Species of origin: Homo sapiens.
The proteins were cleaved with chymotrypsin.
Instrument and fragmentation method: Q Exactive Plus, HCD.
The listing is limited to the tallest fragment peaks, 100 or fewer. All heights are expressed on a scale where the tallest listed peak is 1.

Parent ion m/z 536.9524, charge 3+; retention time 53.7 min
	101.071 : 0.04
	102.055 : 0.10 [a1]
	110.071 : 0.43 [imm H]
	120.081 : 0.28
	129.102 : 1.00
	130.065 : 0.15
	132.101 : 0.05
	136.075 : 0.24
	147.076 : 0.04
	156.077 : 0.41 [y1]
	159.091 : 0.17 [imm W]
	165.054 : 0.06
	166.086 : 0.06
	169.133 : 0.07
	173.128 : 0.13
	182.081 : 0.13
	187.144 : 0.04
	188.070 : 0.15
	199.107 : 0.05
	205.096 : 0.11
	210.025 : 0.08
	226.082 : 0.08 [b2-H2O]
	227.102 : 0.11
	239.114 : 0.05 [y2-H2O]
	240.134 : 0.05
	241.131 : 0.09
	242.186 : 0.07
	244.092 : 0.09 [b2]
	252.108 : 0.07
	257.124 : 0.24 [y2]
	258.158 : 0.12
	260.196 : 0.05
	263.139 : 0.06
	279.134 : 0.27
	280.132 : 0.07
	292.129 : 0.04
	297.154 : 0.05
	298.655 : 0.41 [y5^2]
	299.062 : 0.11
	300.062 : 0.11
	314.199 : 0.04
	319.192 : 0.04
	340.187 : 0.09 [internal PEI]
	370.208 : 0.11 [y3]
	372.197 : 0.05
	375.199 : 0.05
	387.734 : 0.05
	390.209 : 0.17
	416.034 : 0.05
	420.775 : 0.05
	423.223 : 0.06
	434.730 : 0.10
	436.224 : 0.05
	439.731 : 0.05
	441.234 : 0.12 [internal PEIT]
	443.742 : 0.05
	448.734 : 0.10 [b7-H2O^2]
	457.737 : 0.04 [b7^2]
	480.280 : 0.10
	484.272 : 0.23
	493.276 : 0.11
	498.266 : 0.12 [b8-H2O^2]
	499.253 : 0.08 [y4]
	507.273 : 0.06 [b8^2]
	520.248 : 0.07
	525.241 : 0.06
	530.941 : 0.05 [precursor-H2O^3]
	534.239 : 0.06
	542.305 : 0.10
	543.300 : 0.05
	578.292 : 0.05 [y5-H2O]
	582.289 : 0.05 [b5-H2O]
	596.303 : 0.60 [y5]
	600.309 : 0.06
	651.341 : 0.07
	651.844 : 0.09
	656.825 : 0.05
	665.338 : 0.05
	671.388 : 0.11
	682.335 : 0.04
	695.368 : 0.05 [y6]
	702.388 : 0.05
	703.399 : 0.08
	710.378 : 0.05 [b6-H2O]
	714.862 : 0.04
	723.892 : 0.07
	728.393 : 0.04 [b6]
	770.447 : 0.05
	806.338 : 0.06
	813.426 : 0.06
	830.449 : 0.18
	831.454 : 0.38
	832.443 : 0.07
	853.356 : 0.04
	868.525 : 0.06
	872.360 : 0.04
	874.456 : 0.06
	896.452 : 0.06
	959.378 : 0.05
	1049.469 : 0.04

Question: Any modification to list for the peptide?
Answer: The answer is no.

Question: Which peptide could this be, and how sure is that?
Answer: ENVKEKWVPEITH
P(correct): 99%
Close rivals: n/a

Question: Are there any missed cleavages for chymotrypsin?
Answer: The peptide has 1, after W7.

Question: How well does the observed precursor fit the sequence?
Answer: The calculated m/z comes out at 536.9509, for an error of +2.9 ppm.

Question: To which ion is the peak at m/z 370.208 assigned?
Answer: The identity of the m/z 370.208 peak is y3: the last 3 residues (ITH), charge 1+.

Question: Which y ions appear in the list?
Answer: y1, y2, y3, y4, y5 and y6.